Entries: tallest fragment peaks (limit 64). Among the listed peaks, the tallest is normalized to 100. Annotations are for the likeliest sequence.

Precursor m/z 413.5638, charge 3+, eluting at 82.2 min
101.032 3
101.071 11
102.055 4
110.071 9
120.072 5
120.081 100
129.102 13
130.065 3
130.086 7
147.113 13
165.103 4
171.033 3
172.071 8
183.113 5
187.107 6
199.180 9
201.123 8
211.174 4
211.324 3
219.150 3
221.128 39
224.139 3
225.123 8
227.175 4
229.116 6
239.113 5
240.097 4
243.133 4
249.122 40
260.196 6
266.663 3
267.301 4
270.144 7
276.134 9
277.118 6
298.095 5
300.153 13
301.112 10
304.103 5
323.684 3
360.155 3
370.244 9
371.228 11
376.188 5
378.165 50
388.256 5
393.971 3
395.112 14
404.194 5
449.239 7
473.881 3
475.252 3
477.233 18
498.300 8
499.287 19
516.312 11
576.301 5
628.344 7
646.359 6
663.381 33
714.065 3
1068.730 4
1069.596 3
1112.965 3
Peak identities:
Imm-Q	101.071
Imm-E	102.055
Imm-F	120.081
y1-H2O	129.102
y1-NH3	130.086
y1	147.113
internal EV-CO	201.123
a2	221.128
internal EV	229.116
b2	249.122
y2	260.196
internal FQ	276.134
internal FE	277.118
y5-NH3^2	323.684
b3-H2O	360.155
y3-H2O	370.244
y3-NH3	371.228
internal FEV	376.188
b3	378.165
y3	388.256
internal FQQ	404.194
a4	449.239
internal FEVV	475.252
b4	477.233
y4-H2O	498.300
y4-NH3	499.287
y4	516.312
b5	576.301
y5-NH3	646.359
y5	663.381
Match: TFEVVFQQLK - 0.99
Elemental formula: C59H91N13O16
Cleavages seen: 8 of 9
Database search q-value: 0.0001
Source protein: Triosephosphate isomerase (AXG93_1154s1870, A0A176WT02)
Location: 228-237

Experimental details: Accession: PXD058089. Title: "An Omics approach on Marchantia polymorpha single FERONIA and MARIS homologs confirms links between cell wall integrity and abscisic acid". The origin of the sample is Marchantia polymorpha. Conditions of this sample: run type: fraction series; material: thallus with rhizoids; pooled conditions: Tak-1, Tak-2, Mpfer-1, Mpmri-1; extract: strong cation exchange fractionation; fraction: SCX fraction 7. The digest was prepared with trypsin. These are HCD spectra acquired on Q Exactive Plus.